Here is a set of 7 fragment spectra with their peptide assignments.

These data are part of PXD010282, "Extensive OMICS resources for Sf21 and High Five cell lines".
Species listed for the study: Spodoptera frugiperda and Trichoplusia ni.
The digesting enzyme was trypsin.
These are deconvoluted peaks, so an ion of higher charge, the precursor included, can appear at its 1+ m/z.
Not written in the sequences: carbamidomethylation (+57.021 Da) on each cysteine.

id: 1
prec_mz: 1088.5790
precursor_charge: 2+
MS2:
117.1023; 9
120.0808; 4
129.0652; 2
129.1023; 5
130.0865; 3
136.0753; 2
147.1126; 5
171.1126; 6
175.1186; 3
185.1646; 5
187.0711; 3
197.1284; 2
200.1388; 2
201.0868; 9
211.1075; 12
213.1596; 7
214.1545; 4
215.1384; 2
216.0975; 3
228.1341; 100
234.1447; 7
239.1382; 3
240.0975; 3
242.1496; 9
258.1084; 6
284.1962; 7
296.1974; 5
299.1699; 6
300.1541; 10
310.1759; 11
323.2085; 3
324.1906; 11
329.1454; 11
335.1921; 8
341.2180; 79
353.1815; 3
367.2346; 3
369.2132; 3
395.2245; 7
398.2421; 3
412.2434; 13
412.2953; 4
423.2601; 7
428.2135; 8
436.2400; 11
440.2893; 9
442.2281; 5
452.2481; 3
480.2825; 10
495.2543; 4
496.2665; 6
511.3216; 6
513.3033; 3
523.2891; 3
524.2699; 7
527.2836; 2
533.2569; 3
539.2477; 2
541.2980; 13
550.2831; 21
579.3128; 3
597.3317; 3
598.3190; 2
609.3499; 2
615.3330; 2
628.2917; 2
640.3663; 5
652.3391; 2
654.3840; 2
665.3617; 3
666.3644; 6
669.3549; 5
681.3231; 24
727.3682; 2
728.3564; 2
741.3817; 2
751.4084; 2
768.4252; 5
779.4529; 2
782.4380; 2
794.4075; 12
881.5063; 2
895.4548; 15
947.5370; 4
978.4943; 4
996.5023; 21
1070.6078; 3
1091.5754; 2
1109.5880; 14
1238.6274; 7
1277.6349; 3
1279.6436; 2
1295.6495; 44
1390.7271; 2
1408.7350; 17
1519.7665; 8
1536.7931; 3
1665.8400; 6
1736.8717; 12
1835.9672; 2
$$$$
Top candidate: VQLVAEQLGELTTLMNTTSK 99%
Assignments: 147.1126 y(1), 234.1447 y(2), 335.1921 y(3), 436.2400 y(4), 550.2831 y(5), 681.3231 y(6), 794.4075 y(7), 895.4548 y(8), 996.5023 y(9), 1109.5880 y(10), 1238.6274 y(11), 1295.6495 y(12), 1408.7350 y(13), 1536.7931 y(14), 1665.8400 y(15), 1736.8717 y(16), 228.1341 b(2), 341.2180 b(3), 440.2893 b(4), 511.3216 b(5), 640.3663 b(6), 768.4252 b(7), 881.5063 b(8), 129.1023 y(1)-H2O, 130.0865 y(1)-NH3, 533.2569 y(5)-NH3, 978.4943 y(9)-H2O, 1091.5754 y(10)-H2O, 1277.6349 y(12)-H2O, 1390.7271 y(13)-H2O, 1519.7665 y(14)-NH3, 211.1075 b(2)-NH3, 323.2085 b(3)-H2O, 324.1906 b(3)-NH3, 423.2601 b(4)-NH3, 200.1388 a(2), 171.1126 internal VA, 185.1646 internal LV-CO, 187.0711 internal GE, 197.1284 internal LT-H2O, 201.0868 internal AE, 213.1596 internal LV, 214.1545 internal QL-CO, 215.1384 internal LT, 216.0975 internal NT, 240.0975 internal EQ-H2O, 242.1496 internal QL, 258.1084 internal EQ, 284.1962 internal LVA, 299.1699 internal QLG, 300.1541 internal VAE, 329.1454 internal AEQ, 428.2135 internal VAEQ, 442.2281 internal AEQL

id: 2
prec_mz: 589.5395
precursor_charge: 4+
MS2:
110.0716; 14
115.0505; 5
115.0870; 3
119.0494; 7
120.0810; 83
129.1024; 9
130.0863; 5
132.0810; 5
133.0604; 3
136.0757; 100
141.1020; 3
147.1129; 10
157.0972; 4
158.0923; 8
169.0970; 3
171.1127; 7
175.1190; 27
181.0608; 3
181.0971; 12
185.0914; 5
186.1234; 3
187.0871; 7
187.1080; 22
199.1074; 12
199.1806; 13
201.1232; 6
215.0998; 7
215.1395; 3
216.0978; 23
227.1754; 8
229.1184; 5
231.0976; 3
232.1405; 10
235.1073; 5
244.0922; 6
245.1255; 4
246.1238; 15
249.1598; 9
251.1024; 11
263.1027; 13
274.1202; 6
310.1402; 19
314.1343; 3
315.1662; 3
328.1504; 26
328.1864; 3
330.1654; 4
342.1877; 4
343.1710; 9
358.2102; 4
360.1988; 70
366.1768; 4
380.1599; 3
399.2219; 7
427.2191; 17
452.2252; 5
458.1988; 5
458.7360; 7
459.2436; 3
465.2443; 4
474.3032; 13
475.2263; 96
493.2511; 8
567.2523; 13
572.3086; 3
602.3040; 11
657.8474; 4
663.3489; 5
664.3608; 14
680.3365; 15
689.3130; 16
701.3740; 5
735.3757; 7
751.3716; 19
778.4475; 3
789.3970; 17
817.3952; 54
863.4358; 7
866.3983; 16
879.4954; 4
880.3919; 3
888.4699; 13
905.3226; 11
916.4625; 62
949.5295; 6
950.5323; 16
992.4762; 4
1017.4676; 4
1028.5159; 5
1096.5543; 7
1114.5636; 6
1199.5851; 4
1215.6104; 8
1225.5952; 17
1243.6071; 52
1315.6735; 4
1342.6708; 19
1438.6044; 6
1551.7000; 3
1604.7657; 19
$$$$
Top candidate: SQVHDIHVPTEVFDYIDQGR 99%
Assignments: 175.1190 y(1), 232.1405 y(2), 360.1988 y(3), 475.2263 y(4), 751.3716 y(6), 866.3983 y(7), 216.0978 b(2), 315.1662 b(3), 452.2252 b(4), 567.2523 b(5), 680.3365 b(6), 817.3952 b(7), 916.4625 b(8), 458.7360 b(8)^2+, 1114.5636 b(10), 1243.6071 b(11), 1342.6708 b(12), 1604.7657 b(14), 158.0923 y(1)-NH3, 342.1877 y(3)-H2O, 343.1710 y(3)-NH3, 458.1988 y(4)-NH3, 1096.5543 b(10)-H2O, 1225.5952 b(11)-H2O, 789.3970 a(7), 888.4699 a(8), 1215.6104 a(11), 171.1127 internal PT-CO, 181.0971 internal PT-H2O, 199.1074 internal PT, 201.1232 internal DI-CO, 229.1184 internal DI, 231.0976 internal TE, 235.1073 internal FD-CO, 244.0922 internal DQ, 263.1027 internal FD, 310.1402 internal PTE-H2O, 328.1504 internal PTE, 330.1654 internal TEV, 366.1768 internal HDI, 427.2191 internal VPTE, 465.2443 internal VHDI, 689.3130 internal PTEVFD, 110.0716 immonium H, 120.0810 immonium F, 136.0757 immonium Y

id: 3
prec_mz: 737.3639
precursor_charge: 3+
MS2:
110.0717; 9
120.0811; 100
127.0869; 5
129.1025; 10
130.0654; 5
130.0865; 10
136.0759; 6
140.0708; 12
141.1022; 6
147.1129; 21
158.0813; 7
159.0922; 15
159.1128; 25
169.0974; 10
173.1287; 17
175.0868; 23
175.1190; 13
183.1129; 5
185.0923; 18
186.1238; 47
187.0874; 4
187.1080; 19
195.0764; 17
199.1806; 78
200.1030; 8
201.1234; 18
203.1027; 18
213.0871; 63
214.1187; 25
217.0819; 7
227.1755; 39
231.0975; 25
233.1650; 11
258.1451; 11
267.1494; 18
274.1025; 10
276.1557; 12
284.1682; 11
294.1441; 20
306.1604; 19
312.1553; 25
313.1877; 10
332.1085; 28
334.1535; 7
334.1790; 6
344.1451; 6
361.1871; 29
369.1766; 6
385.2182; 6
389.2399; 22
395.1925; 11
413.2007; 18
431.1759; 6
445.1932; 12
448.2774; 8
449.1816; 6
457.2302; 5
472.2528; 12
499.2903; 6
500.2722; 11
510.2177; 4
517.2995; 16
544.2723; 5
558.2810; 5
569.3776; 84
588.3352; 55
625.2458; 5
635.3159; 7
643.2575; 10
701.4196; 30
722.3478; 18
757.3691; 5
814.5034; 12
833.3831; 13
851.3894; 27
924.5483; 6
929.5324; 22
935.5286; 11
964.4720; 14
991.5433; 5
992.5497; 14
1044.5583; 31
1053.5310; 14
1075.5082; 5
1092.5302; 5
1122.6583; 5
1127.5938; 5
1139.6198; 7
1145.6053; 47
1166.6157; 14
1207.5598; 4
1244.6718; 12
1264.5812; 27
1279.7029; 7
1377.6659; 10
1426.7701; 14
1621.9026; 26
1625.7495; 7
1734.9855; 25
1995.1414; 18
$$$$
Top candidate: LIFWDGTLGDQIESYSTHK 99%
Assignments: 147.1129 y(1), 284.1682 y(2), 385.2182 y(3), 472.2528 y(4), 635.3159 y(5), 722.3478 y(6), 851.3894 y(7), 964.4720 y(8), 1092.5302 y(9), 1207.5598 y(10), 1264.5812 y(11), 1377.6659 y(12), 227.1755 b(2), 129.1025 y(1)-H2O, 130.0865 y(1)-NH3, 833.3831 y(7)-H2O, 1075.5082 y(9)-NH3, 199.1806 a(2), 274.1025 internal DGT, 449.1816 internal FWD, 110.0717 immonium H, 120.0811 immonium F, 136.0759 immonium Y, 159.0922 immonium W

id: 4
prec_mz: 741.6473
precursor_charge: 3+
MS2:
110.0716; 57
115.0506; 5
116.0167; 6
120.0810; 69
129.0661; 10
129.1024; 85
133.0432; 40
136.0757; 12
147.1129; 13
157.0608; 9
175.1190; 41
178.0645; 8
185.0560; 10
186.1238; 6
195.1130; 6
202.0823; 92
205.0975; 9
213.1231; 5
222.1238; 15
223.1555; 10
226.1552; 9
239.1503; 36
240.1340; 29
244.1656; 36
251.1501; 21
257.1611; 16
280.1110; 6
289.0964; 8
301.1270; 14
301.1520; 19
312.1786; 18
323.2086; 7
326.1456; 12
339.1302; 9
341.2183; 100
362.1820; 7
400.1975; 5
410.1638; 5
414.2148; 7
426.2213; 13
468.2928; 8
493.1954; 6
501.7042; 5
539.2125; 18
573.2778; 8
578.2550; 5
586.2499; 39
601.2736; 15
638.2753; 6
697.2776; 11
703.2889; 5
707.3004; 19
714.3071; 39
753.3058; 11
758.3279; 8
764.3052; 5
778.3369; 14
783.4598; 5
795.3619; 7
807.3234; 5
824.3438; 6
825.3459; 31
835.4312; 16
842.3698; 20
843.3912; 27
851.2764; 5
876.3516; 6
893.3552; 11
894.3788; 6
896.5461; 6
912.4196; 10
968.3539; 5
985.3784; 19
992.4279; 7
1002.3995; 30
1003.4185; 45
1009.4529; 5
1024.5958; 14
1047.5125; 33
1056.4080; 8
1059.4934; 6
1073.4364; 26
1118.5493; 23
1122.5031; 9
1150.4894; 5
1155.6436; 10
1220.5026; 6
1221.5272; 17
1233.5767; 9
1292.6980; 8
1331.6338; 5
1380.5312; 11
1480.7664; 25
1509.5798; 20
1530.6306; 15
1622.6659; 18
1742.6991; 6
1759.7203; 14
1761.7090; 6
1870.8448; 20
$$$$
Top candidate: SNVYHLECFACQQCNHR 99%
Assignments: 175.1190 y(1), 312.1786 y(2), 426.2213 y(3), 586.2499 y(4), 714.3071 y(5), 842.3698 y(6), 1002.3995 y(7), 501.7042 y(7)^2+, 1073.4364 y(8), 1220.5026 y(9), 1380.5312 y(10), 1509.5798 y(11), 1622.6659 y(12), 1759.7203 y(13), 202.0823 b(2), 301.1520 b(3), 601.2736 b(5), 843.3912 b(7), 1003.4185 b(8), 1150.4894 b(9), 1221.5272 b(10), 205.0975 y(3)-NH3^2+, 697.2776 y(5)-NH3, 825.3459 y(6)-NH3, 985.3784 y(7)-NH3, 493.1954 y(7)-NH3^2+, 1056.4080 y(8)-NH3, 1742.6991 y(13)-NH3, 185.0560 b(2)-NH3, 573.2778 a(5), 1122.5031 a(9), 223.1555 internal HL-CO, 251.1501 internal HL, 289.0964 internal CQ, 301.1270 internal YH, 400.1975 internal VYH, 414.2148 internal YHL, 110.0716 immonium H, 120.0810 immonium F, 133.0432 immonium C(cam), 136.0757 immonium Y

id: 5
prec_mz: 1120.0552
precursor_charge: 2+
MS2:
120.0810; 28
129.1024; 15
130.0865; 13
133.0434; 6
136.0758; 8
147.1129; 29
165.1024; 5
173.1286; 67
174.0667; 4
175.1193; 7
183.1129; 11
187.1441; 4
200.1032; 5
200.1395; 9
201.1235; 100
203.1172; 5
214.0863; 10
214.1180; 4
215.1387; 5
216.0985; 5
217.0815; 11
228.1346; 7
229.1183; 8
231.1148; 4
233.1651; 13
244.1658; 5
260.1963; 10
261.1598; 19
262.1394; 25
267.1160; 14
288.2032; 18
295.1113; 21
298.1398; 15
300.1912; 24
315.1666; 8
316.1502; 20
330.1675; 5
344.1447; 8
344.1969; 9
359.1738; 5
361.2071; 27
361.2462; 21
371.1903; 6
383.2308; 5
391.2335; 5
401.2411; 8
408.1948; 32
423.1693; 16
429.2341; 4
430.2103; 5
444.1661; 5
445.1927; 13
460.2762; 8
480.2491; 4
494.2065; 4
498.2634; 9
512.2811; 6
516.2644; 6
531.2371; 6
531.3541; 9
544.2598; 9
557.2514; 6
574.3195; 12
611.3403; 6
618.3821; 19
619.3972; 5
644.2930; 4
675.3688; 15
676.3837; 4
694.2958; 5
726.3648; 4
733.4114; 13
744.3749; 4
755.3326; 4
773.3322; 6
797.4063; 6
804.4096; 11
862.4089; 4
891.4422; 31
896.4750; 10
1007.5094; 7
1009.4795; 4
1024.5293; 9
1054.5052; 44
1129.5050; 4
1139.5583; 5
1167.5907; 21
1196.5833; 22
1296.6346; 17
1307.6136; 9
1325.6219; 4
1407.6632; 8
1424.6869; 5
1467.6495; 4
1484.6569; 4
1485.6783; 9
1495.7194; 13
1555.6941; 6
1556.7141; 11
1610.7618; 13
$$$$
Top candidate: TVVTDLDAQEIYSETNVVDK 99%
Assignments: 147.1129 y(1), 262.1394 y(2), 361.2071 y(3), 460.2762 y(4), 574.3195 y(5), 675.3688 y(6), 804.4096 y(7), 891.4422 y(8), 1054.5052 y(9), 1167.5907 y(10), 1296.6346 y(11), 1424.6869 y(12), 1495.7194 y(13), 1610.7618 y(14), 201.1235 b(2), 300.1912 b(3), 401.2411 b(4), 516.2644 b(5), 744.3749 b(7), 129.1024 y(1)-H2O, 130.0865 y(1)-NH3, 1407.6632 y(12)-NH3, 183.1129 b(2)-H2O, 383.2308 b(4)-H2O, 611.3403 b(6)-H2O, 726.3648 b(7)-H2O, 797.4063 b(8)-H2O, 173.1286 a(2), 200.1032 internal AQ, 214.1180 internal NV, 216.0985 internal TN, 217.0815 internal TD, 229.1183 internal DL, 298.1398 internal VTD-H2O, 315.1666 internal TNV, 316.1502 internal VTD, 330.1675 internal TDL, 344.1447 internal DLD, 371.1903 internal QEI, 429.2341 internal VTDL, 445.1927 internal TDLD, 136.0758 immonium Y

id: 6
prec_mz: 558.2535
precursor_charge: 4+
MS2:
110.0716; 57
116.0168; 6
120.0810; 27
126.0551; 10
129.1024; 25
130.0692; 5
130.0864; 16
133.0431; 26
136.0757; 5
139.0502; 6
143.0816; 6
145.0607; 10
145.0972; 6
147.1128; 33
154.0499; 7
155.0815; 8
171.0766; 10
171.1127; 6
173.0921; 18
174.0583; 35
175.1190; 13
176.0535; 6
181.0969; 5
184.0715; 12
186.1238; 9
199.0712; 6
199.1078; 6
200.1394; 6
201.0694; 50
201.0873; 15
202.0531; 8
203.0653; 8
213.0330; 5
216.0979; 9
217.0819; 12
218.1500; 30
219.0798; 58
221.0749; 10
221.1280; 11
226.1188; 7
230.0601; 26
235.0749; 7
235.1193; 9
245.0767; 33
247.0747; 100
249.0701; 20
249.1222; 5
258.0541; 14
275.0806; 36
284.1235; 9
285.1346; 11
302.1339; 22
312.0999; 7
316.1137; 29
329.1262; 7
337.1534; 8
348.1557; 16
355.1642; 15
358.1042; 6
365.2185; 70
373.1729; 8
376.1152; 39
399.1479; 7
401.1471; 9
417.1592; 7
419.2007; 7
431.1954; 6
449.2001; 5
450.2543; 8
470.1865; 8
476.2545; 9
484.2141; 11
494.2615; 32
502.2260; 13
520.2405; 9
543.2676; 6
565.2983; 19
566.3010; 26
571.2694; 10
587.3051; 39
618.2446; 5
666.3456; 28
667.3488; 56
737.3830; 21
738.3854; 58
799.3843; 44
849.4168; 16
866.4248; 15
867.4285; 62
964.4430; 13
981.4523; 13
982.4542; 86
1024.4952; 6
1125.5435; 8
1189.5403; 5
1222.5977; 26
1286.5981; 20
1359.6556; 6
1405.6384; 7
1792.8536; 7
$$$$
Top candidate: CNVSGAAFHPTAAM[Oxidation]PDHFQR 90%
Assignments: 175.1190 y(1), 587.3051 y(4), 799.3843 y(6), 1189.5403 y(10), 1286.5981 y(11), 275.0806 b(2), 1024.4952 y(9)-CH4SO, 1125.5435 y(10)-CH4SO, 1222.5977 y(11)-CH4SO, 1359.6556 y(12)-CH4SO, 1405.6384 y(12)-H2O, 1792.8536 y(17)-CH4SO, 258.0541 b(2)-NH3, 133.0431 a(1), 110.0716 immonium H, 120.0810 immonium F

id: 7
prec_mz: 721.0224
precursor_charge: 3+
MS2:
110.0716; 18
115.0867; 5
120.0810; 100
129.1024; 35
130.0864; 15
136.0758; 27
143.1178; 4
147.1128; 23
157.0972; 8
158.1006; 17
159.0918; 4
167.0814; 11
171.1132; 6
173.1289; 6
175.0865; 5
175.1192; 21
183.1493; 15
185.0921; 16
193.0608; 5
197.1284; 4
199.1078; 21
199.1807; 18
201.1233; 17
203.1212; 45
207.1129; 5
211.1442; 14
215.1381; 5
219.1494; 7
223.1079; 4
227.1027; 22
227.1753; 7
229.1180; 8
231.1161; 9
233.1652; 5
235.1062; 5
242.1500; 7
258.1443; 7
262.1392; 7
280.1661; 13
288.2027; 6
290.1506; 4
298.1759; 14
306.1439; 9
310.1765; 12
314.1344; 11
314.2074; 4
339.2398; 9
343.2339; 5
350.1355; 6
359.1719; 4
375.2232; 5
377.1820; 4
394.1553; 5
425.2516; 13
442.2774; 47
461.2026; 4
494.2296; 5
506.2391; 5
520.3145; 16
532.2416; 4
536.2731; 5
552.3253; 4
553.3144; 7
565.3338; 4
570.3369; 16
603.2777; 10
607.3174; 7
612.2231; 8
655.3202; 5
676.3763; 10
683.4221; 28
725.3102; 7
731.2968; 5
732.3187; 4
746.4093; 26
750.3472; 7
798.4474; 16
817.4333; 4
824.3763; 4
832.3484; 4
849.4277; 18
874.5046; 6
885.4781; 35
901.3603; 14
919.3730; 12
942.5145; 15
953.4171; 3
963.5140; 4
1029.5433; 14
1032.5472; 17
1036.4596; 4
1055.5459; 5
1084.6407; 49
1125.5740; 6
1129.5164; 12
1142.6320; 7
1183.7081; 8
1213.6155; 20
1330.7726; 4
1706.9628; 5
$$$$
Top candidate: FWEHMTSPLFSDIQPGLR 99%
Assignments: 175.1192 y(1), 288.2027 y(2), 442.2774 y(4), 570.3369 y(5), 683.4221 y(6), 798.4474 y(7), 885.4781 y(8), 1032.5472 y(9), 731.2968 b(5), 832.3484 b(6), 919.3730 b(7), 1129.5164 b(9), 425.2516 y(4)-NH3, 553.3144 y(5)-NH3, 901.3603 b(7)-H2O, 280.1661 internal SPL-H2O, 298.1759 internal SPL, 350.1355 internal FSD, 110.0716 immonium H, 120.0810 immonium F, 159.0918 immonium W